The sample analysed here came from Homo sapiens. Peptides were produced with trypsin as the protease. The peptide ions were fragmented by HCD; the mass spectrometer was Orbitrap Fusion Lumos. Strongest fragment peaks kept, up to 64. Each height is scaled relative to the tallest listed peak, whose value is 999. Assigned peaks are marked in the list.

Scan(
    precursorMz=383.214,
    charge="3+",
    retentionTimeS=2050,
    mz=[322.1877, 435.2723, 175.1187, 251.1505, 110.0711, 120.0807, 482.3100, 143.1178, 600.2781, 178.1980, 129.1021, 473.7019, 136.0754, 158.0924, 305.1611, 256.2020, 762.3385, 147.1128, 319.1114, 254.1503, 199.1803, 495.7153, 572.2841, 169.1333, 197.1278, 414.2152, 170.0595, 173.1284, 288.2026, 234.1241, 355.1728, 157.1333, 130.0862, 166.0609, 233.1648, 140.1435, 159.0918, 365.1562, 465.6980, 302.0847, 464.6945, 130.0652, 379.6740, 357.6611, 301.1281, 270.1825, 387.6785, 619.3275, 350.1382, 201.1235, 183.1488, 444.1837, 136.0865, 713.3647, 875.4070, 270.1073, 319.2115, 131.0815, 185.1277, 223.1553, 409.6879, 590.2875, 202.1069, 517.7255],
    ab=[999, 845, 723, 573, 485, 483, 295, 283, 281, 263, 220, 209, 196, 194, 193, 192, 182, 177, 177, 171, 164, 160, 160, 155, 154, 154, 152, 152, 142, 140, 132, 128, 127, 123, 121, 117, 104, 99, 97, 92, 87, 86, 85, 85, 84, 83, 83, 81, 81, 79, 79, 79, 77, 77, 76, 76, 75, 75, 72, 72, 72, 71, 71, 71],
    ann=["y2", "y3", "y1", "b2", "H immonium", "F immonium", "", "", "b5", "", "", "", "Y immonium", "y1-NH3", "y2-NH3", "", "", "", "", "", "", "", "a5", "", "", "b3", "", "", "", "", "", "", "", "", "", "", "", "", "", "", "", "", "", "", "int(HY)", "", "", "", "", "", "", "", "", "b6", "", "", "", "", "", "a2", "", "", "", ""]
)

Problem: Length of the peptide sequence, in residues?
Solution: Number of residues: 9.

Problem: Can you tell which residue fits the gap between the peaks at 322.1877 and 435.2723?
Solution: Gap: 113.0846 | Match: leucine or isoleucine (L/I) | Residue mass: 113.0841

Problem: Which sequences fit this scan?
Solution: LHYEGLIFR (0.99)

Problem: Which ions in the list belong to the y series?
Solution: y1, y2 and y3.

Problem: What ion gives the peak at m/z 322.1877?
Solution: Ion: y2. m/z: 322.1877. Corresponds to the last 2 residues (FR), charge 1+.

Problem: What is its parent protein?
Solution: Protein wntless homolog (WLS, Q5T9L3), residues 423 to 431.

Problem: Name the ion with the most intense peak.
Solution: At m/z 322.1877: y2, corresponding to the last 2 residues (FR), charge 1+.